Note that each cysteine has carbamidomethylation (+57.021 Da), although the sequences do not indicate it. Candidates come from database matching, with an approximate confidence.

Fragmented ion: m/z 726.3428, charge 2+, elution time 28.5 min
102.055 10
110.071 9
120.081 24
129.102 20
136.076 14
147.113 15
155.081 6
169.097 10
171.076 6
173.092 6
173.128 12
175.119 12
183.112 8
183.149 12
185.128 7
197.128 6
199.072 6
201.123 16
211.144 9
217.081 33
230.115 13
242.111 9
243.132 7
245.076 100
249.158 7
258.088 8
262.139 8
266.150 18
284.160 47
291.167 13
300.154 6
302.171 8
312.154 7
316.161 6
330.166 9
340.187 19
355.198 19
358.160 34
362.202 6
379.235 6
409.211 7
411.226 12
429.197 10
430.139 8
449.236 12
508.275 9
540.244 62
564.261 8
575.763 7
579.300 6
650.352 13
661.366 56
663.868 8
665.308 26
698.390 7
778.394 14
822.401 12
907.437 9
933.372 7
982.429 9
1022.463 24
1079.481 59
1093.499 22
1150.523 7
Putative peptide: ISTAPCGDGALFDK (confidence 0.99)
Mods: only the fixed ones
Molecular formula: C62H98N16O22S
Matched intensity: 36%
Backbone bonds with an ion: 9 of 13
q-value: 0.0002
From protein: Double-stranded RNA-specific adenosine deaminase (ADAR, P55265)
Position in protein: 961-974
Measured neutral mass: 1450.671 Da
Peaks accounted for:
ion	m/z
y1	147.113
y2	262.139
y3	409.211
y6	650.352
y8	822.401
y9	982.429
y10	1079.481
y10++	540.244
y11	1150.523
y11++	575.763
b2	201.123
b3	302.171
y1-H2O	129.102
b2-H2O	183.112
b3-H2O	284.160
b4-H2O	355.198
a2	173.128
int. PCGD	430.139
imm. F	120.081

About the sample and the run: The specimen is from Homo sapiens. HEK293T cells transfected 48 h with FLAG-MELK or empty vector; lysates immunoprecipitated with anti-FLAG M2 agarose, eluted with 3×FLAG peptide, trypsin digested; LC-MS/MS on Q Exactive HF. Sample conditions: strain: HEK293T; material: cell lysate; extract: anti-FLAG immunoprecipitate, 3×FLAG peptide eluate; time: 48 h after transfection. The proteins had been digested by trypsin. Mass spectrometer Q Exactive HF, fragmentation HCD.